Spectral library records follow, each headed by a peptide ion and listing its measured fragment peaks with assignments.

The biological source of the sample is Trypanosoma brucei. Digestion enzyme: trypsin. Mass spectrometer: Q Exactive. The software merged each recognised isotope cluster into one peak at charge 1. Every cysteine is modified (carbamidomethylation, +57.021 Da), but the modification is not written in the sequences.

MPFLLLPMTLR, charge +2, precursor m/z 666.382
BEGIN PEAKS
	101.072 = 6
	102.056 = 4
	104.053 = 27 imm(M)
	110.072 = 4
	112.088 = 2 imm(R-NH3)
	115.087 = 7
	120.081 = 42 imm(F)
	129.066 = 2
	129.103 = 12
	130.066 = 14
	130.087 = 10
	132.081 = 1
	133.061 = 2
	133.086 = 11
	134.045 = 2
	136.076 = 10
	140.290 = 2
	141.103 = 2
	143.082 = 6
	143.118 = 3
	147.113 = 9
	157.097 = 2
	157.134 = 1
	158.092 = 3 y1-NH3
	159.092 = 17
	167.055 = 4
	169.134 = 2
	170.060 = 4
	171.113 = 2
	173.074 = 1
	173.129 = 2
	175.119 = 27 y1
	181.098 = 5
	183.150 = 4 int. LP-CO
	185.129 = 2
	185.165 = 3
	186.089 = 1
	187.107 = 3
	199.181 = 9 int. LL-CO
	200.139 = 2
	201.106 = 12 a2
	201.124 = 8
	210.025 = 15
	211.144 = 4 int. LP
	212.165 = 7
	215.139 = 9 int. TL
	217.134 = 17 int. PF-CO
	221.129 = 8
	225.043 = 3
	227.176 = 10 int. LL
	229.101 = 9 b2
	229.120 = 2
	233.130 = 3
	233.165 = 8 int. FL-CO
	245.129 = 29 int. PF
	261.124 = 4
	261.159 = 12 int. FL
	285.012 = 3
	298.210 = 2
	299.063 = 2
	306.144 = 3
	314.150 = 1
	318.180 = 4
	330.219 = 3
	355.071 = 8
	358.168 = 2
	358.213 = 53 int. PFL
	359.029 = 46
	367.234 = 2
	372.224 = 2 y3-NH3
	376.170 = 42 b3
	385.090 = 1
	429.091 = 10
	443.302 = 3
	461.258 = 8 a4
	471.300 = 24 int. PFLL
	486.655 = 1
	486.770 = 1
	489.252 = 11 b4
	526.340 = 2
	532.285 = 28
	538.296 = 7
	574.342 = 2 a5
	584.382 = 6 int. PFLLL
	600.317 = 8 y5-NH3
	602.336 = 4 b5
	617.345 = 100 y5
	635.353 = 42
	645.365 = 14
	698.904 = 5
	706.393 = 9
	730.430 = 68 y6
	766.822 = 2
	784.775 = 2
	843.513 = 87 y7
	847.423 = 2
	956.600 = 51 y8
	1103.664 = 51 y9
	1200.712 = 7 y10
	1201.730 = 5
END PEAKS
P(correct): 0.99

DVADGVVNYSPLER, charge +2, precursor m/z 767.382
BEGIN PEAKS
	101.072 = 33
	102.056 = 13 imm(E)
	104.053 = 9
	105.066 = 11
	110.072 = 24
	120.081 = 44
	129.103 = 51
	130.087 = 15
	136.076 = 74 imm(Y)
	143.082 = 8
	147.113 = 23
	159.092 = 23
	169.134 = 19
	171.113 = 12
	171.149 = 9
	173.129 = 49
	175.120 = 61 y1
	185.092 = 9
	185.165 = 50
	186.088 = 8
	187.108 = 29 a2
	187.144 = 38
	197.129 = 20
	199.181 = 13
	200.103 = 8
	200.140 = 14
	201.124 = 21
	213.160 = 22
	215.103 = 22 b2
	215.139 = 34
	216.098 = 24
	217.137 = 12
	228.134 = 19
	233.130 = 21
	240.135 = 8
	244.093 = 38
	245.132 = 9
	249.160 = 20
	258.109 = 12
	271.141 = 20
	272.126 = 9
	298.175 = 17
	315.166 = 10
	343.161 = 27
	356.192 = 10
	357.177 = 12
	359.120 = 12
	384.226 = 16
	387.154 = 9
	458.189 = 26 b5
	483.293 = 9
	514.302 = 17 y4
	523.230 = 8
	529.266 = 8 a6
	557.256 = 15 b6
	561.337 = 8
	571.272 = 23
	572.286 = 26
	601.333 = 23 y5
	657.320 = 19
	685.365 = 52
	693.335 = 24
	750.356 = 100
	757.465 = 42
	764.400 = 22 y6
	792.420 = 10
	798.443 = 11
	844.488 = 15
	861.407 = 10 y7-NH3
	863.441 = 84
	872.429 = 16
	878.436 = 58 y7
	888.413 = 9
	899.504 = 42
	916.444 = 9
	917.451 = 32
	929.509 = 11
	932.468 = 16
	936.433 = 23
	958.534 = 27
	959.522 = 9
	962.509 = 16
	977.507 = 98 y8
	985.510 = 12
	988.485 = 15
	1029.567 = 27
	1049.502 = 25
	1062.513 = 8
	1063.548 = 23
	1077.550 = 28
	1078.527 = 11
	1113.619 = 20
	1133.599 = 15 y10
	1148.580 = 12
	1184.595 = 82
	1186.583 = 9
	1205.579 = 18
	1276.617 = 10
	1320.631 = 25
	1532.800 = 58
END PEAKS
P(correct): 0.99

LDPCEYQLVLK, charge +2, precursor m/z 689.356
BEGIN PEAKS
	101.072 = 25 imm(Q)
	102.056 = 8 imm(E)
	110.072 = 11
	115.087 = 5
	120.081 = 28
	129.103 = 26 y1-H2O
	130.065 = 16
	130.087 = 26 y1-NH3
	133.044 = 3 imm(C(cam))
	136.076 = 25 imm(Y)
	141.103 = 3
	143.083 = 3
	143.119 = 4
	147.113 = 38 y1
	159.077 = 5
	159.092 = 28
	169.133 = 4
	171.077 = 4
	171.113 = 3
	172.071 = 3
	173.071 = 12
	173.091 = 3
	173.129 = 19
	175.087 = 2
	175.119 = 23
	183.056 = 7
	183.113 = 18
	185.092 = 11
	185.165 = 8
	187.144 = 5
	189.086 = 2
	197.129 = 7
	199.051 = 2
	200.139 = 30
	201.124 = 21 a2
	202.107 = 3
	211.143 = 2
	213.161 = 3
	215.140 = 3
	216.098 = 5
	227.175 = 3
	228.134 = 23
	229.119 = 11 b2
	230.096 = 7
	230.115 = 3
	242.151 = 4
	258.091 = 12
	260.197 = 17 y2
	272.172 = 35
	273.119 = 5
	277.155 = 8
	279.133 = 39
	283.145 = 10
	302.147 = 3
	311.139 = 8
	323.170 = 3
	329.181 = 2
	331.176 = 3
	356.193 = 18
	359.267 = 2 y3
	371.184 = 2
	379.696 = 4
	387.133 = 11 int. PCE
	419.221 = 3
	431.236 = 11
	522.206 = 3
	546.270 = 4
	565.781 = 2
	600.411 = 4 y5
	605.315 = 2
	645.329 = 9
	656.318 = 2
	666.329 = 4
	687.339 = 3
	702.376 = 2
	748.343 = 3
	749.353 = 6
	750.370 = 3
	760.361 = 12
	763.341 = 3
	763.465 = 8 y6
	791.342 = 17 int. PCEYQL
	805.363 = 2
	849.414 = 2
	890.410 = 10
	892.513 = 15 y7
	907.431 = 55
	928.504 = 3
	959.487 = 4
	992.495 = 11
	1002.554 = 2
	1020.500 = 12
	1021.515 = 12
	1052.549 = 20 y8
	1063.474 = 7
	1064.498 = 7
	1148.561 = 19
	1149.600 = 100 y9
	1150.588 = 4
	1176.569 = 3
END PEAKS
P(correct): 0.99

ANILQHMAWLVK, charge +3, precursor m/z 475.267
BEGIN PEAKS
	101.071 = 9 imm(Q)
	104.053 = 4 imm(M)
	110.072 = 22 imm(H)
	120.081 = 12
	129.103 = 27 y1-H2O
	130.066 = 6
	130.087 = 31 y1-NH3
	131.118 = 9
	133.086 = 1
	136.076 = 4
	141.066 = 33
	147.113 = 45 y1
	152.035 = 5
	158.093 = 8 a2
	159.092 = 11 imm(W)
	161.129 = 4
	166.087 = 2
	169.061 = 34 b2-NH3
	183.113 = 3
	185.165 = 1
	186.088 = 71 b2
	199.181 = 16 int. IL-CO
	200.140 = 20 int. NI-CO
	201.123 = 1
	220.120 = 3
	221.103 = 7
	225.123 = 4
	227.176 = 5 int. IL
	228.135 = 7 int. NI
	228.172 = 3 y2-H2O
	239.113 = 1
	242.150 = 8 int. LQ
	246.182 = 26 y2
	248.114 = 4
	249.098 = 15
	254.150 = 47
	269.108 = 5 int. HM
	282.145 = 5 b3-NH3
	299.170 = 10 b3
	322.133 = 2
	322.213 = 5
	340.143 = 2 int. HMA
	341.219 = 2 int. NIL
	355.234 = 2 int. ILQ
	359.266 = 10 y3
	367.235 = 17
	371.207 = 4 int. AWL
	379.209 = 6 int. LQH
	380.139 = 4
	387.298 = 2
	389.162 = 6 int. MAW
	397.164 = 1 int. QHM
	426.734 = 1
	450.191 = 1
	451.177 = 10
	470.336 = 1
	497.769 = 29
	502.250 = 4 int. MAWL
	510.253 = 1 int. LQHM
	526.224 = 4 int. HMAW
	545.347 = 13 y4
	545.797 = 5
	581.287 = 3
	601.315 = 2
	611.320 = 1
	616.382 = 27 y5
	636.272 = 4
	637.255 = 8
	639.308 = 11
	654.284 = 2
	660.350 = 3 b6-NH3
	662.402 = 1
	694.379 = 4
	738.373 = 12
	747.423 = 39 y6
	749.342 = 2
	750.344 = 12
	767.368 = 12
	791.379 = 4
	808.409 = 2 b7
	848.429 = 2
	849.418 = 4
	862.429 = 4 b8-NH3
	867.449 = 1 y7-NH3
	880.452 = 18
	884.481 = 100 y7
	977.464 = 4
	979.509 = 4
	993.526 = 3
	994.514 = 6
	995.508 = 10 y8-NH3
	995.523 = 58
	1012.544 = 12 y8
	1013.535 = 4
	1090.544 = 2
	1125.627 = 32 y9
	1135.606 = 3
	1238.712 = 16 y10
	1335.723 = 12 y11-NH3
	1352.743 = 3 y11
END PEAKS
P(correct): 0.99